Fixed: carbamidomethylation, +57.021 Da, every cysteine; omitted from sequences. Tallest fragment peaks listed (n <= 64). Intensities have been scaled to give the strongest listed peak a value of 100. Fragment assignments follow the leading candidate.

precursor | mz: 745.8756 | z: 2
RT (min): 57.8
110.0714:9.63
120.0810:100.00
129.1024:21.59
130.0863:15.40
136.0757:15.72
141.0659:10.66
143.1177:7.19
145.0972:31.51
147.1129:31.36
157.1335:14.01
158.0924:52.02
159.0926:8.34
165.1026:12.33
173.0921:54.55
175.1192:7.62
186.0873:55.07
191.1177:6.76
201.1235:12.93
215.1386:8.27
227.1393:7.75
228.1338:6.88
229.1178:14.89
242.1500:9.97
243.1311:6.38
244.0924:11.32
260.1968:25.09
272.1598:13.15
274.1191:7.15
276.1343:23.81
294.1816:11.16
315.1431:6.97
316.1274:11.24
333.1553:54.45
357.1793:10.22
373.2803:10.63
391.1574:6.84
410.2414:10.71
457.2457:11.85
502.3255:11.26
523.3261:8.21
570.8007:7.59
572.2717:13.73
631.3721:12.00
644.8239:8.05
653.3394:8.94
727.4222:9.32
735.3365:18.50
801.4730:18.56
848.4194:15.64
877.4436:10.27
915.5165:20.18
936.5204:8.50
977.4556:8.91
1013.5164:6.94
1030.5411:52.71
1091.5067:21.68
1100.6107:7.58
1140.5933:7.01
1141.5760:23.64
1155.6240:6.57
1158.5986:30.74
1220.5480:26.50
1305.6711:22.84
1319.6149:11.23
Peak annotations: 147.1129 y1+, 260.1968 y2+, 373.2803 y3+, 502.3255 y4+, 631.3721 y5+, 801.4730 y7+, 915.5165 y8+, 1030.5411 y9+, 1158.5986 y10+, 1305.6711 y11+, 653.3394 y11++, 186.0873 b2+, 333.1553 b3+, 129.1024 y1-H2O+, 130.0863 y1-NH3+, 727.4222 y6-NH3+, 1013.5164 y9-NH3+, 1140.5933 y10-H2O+, 1141.5760 y10-NH3+, 570.8007 y10-H2O++, 644.8239 y11-NH3++, 315.1431 b3-H2O+, 316.1274 b3-NH3+, 158.0924 a2+, 244.0924 internal QD, 276.1343 internal FQ, 120.0810 immonium F
Candidate: NAFQDNGLEEILK
ID confidence: 99%
Share of listed intensity explained: 58%
Backbone bonds with an ion: 10 of 12
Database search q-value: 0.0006
Organism: Psylliodes chrysocephalus
Measured neutral mass: 1489.737 Da
Probable second peptide in the scan: TAVENELYDYFK, charge 2, m/z 746.35; its peaks: 173.0921 b2+, 272.1598 b3+, 294.1816 y2+, 457.2457 y3+, 572.2717 y4+, 735.3365 y5+, 848.4194 y6+, 977.4556 y7+, 1091.5067 y8+, 1220.5480 y9+, 1319.6149 y10+

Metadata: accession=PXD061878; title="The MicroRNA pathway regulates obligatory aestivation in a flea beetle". The sample comes from Psylliodes chrysocephalus. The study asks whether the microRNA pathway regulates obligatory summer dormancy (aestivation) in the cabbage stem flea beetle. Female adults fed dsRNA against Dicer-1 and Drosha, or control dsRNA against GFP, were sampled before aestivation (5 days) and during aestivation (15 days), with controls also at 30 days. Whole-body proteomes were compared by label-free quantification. Experimental condition: material: whole body, adult females (pool of 4). The enzyme used for digestion was trypsin. Instrument: Q Exactive (fragmentation by HCD).